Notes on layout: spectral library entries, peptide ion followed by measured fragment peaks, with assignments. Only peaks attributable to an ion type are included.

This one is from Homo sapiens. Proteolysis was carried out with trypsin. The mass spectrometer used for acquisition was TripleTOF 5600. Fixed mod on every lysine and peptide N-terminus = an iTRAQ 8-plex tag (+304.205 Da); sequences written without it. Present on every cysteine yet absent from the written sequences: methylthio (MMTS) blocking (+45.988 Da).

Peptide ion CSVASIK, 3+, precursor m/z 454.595
```
#1 m=451.314;h=100 = y1
#2 m=541.242;h=36 = b2
#3 m=523.228;h=34 = b2-18
#4 m=622.296;h=14 = b3-18
#5 m=640.305;h=14 = b3
#6 m=305.212;h=12 = whole tag
#7 m=780.372;h=12 = b5-18
#8 m=651.438;h=10 = y3
#9 m=711.337;h=9 = b4
#10 m=513.241;h=7 = a2
#11 m=564.403;h=6 = y2
#12 m=722.459;h=4 = y4
#13 m=798.388;h=4 = b5
```
Confidence in the match: high

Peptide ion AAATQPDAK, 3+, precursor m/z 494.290
```
#1 m=447.285;h=100 = b2
#2 m=376.249;h=93 = b1
#3 m=518.322;h=58 = b3
#4 m=734.435;h=47 = y4
#5 m=522.349;h=45 = y2
#6 m=451.317;h=45 = y1
#7 m=213.089;h=24 = int(PD)
#8 m=637.377;h=22 = y3
#9 m=367.724;h=22 = y4^2
#10 m=305.210;h=18 = whole tag
#11 m=601.360;h=18 = b4-18
#12 m=419.285;h=14 = a2
#13 m=490.328;h=14 = a3
#14 m=747.432;h=13 = b5
#15 m=185.092;h=9 = int(PD-28)
#16 m=348.258;h=6 = a1
```
Confidence in the match: high

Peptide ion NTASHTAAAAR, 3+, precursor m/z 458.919
```
#1 m=110.073;h=100 = H immonium
#2 m=419.250;h=67 = b1
#3 m=560.322;h=59 = y6
#4 m=660.367;h=51 = b4-18
#5 m=175.120;h=48 = y1
#6 m=502.291;h=29 = b2-18
#7 m=520.298;h=25 = b2
#8 m=678.371;h=20 = b4
#9 m=591.332;h=20 = b3
#10 m=452.922;h=17 = precursor-18^3
#11 m=697.373;h=17 = y7
#12 m=340.187;h=16 = y7-18^2
```
Confidence in the match: high

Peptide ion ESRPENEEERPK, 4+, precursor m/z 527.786
```
#1 m=2108.113;h=100 = precursor
#2 m=548.370;h=29 = y2
#3 m=434.253;h=28 = b1
#4 m=451.310;h=20 = y1
#5 m=1674.861;h=18 = y11
#6 m=305.208;h=13 = whole tag
#7 m=417.263;h=13 = y4^2
#8 m=603.313;h=13 = y7^2
#9 m=102.056;h=11 = E immonium
#10 m=521.277;h=11 = b2
#11 m=638.297;h=10 = b8^2
#12 m=452.245;h=9 = b5^2
#13 m=339.189;h=7 = b3^2
#14 m=702.823;h=5 = b9^2
#15 m=903.464;h=3 = b5
```
Confidence in the match: high

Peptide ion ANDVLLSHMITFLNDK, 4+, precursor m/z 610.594
```
#1 m=451.312;h=100 = y1
#2 m=110.072;h=95 = H immonium
#3 m=605.310;h=36 = b3
#4 m=1136.666;h=35 = y7-18
#5 m=577.837;h=35 = b8^2
#6 m=704.368;h=32 = b4
#7 m=741.407;h=30 = b11-18^2
#8 m=817.476;h=30 = b5
#9 m=566.338;h=25 = y2
#10 m=680.386;h=25 = y3
#11 m=1017.597;h=25 = b7
#12 m=376.244;h=20 = b1
#13 m=930.539;h=15 = b6
#14 m=999.557;h=10 = b7-18
```
Confidence in the match: high